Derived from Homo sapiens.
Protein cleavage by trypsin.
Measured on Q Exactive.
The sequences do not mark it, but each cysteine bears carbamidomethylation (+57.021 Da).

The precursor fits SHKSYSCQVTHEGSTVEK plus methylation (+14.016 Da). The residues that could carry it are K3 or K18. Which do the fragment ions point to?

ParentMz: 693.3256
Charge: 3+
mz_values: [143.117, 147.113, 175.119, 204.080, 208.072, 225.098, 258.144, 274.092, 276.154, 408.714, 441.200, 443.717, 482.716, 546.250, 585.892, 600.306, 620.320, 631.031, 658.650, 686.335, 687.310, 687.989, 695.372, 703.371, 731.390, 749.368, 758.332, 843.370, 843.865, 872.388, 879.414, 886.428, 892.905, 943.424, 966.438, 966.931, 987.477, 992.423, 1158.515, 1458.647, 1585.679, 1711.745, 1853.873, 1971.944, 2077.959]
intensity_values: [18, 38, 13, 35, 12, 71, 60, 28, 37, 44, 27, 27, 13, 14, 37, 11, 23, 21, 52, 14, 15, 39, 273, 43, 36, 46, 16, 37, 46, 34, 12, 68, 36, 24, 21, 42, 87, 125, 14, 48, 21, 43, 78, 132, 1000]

Modification at K3 explains y8 at 886.428, y9 at 987.477 and b8 at 992.423; modification at K18 does not. The modification is on K3: SHK(me)SYSCQVTHEGSTVEK.

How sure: fairly confident
Annotation:
* 147.113 = y1
* 225.098 = b2
* 258.144 = y2-H2O
* 276.154 = y2
* 443.717 = y8++
* 546.250 = b9++
* 620.320 = y6
* 686.335 = b6-H2O
* 687.310 = parent-H2O+++
* 749.368 = y7
* 758.332 = b13++
* 843.370 = b15-H2O++
* 843.865 = b15-NH3++
* 886.428 = y8
* 892.905 = b16-H2O++
* 966.438 = b17++
* 966.931 = b17++ 13C
* 987.477 = y9
* 992.423 = b8
* 1458.647 = b12
* 1585.679 = b14-NH3
* 1711.745 = y15
* 1853.873 = y16
* 2077.959 = parent